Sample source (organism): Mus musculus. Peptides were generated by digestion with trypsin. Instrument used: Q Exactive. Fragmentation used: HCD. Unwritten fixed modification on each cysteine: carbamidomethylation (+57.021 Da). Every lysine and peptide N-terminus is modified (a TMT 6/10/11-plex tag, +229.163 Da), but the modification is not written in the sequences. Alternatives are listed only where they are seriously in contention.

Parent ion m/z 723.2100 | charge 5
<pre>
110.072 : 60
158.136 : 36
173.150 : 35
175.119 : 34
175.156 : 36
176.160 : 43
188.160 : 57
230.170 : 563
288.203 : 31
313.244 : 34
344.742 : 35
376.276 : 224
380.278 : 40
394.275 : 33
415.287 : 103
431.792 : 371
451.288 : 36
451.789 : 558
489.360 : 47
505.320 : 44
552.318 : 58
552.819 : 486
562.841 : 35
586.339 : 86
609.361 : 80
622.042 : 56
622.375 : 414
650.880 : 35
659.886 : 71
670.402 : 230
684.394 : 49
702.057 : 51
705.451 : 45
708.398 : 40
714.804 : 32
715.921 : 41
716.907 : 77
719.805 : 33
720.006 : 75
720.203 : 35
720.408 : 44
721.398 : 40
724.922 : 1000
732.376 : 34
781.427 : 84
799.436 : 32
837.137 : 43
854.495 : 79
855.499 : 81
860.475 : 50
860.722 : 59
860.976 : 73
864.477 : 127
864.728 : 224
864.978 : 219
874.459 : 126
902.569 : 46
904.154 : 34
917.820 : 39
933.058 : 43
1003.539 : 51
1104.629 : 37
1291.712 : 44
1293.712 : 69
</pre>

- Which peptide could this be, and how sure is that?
  TKVDSDITNEADGKPQTFDKEK [99%]

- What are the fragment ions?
  230.17: cleaved tag; 344.74: b2^2; 376.28: y1; 394.28: b3^2; 415.29: int. GK; 431.79: y3^2; 451.79: b4^2; 505.32: y2; 552.82: b6^2; 562.84: y5^2; 609.36: b7^2; 622.38: y10^3; 650.88: b8-H2O^2; 659.89: b8^2; 684.39: y12^3; 708.40: b9-NH3^2; 716.91: b9^2; 719.81: prec-NH3^5; 720.01: prec-NH3^5 isotope; 720.20: prec-NH3^5 2nd isotope; 720.41: prec-NH3^5 3rd isotope; 721.40: b14^3; 781.43: b10^2; 874.46: b12^2; 902.57: b4; 904.15: y18^3; 933.06: y10^2; 1104.63: b6

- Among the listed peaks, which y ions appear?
  y1, y2, y3, y5, y10, y12 and y18.